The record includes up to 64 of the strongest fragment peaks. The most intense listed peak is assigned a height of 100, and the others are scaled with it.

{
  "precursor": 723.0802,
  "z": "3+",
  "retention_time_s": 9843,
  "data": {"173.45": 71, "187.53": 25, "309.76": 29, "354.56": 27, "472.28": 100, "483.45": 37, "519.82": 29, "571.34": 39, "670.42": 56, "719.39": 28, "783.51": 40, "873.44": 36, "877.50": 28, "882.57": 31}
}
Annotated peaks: 472.28 is y4, 571.34 is y5, 670.42 is y6, 783.51 is y7, 882.57 is y8
Possible identities:
1. IVGDLLEPSDFVVLVVPIDK | 90%
Error: -0.0 ppm | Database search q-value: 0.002 | Taxon: Enterocloster hominis | Observed mass: 2166.219 Da | Residues the ladder does not order: I1-V12, P17-K20

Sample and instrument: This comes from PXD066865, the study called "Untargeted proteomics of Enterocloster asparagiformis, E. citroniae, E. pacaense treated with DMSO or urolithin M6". Sample details: material: cell lysate; treatment: vehicle (DMSO); time: 4 h. The proteins had been digested by trypsin. Instrument: Orbitrap Fusion.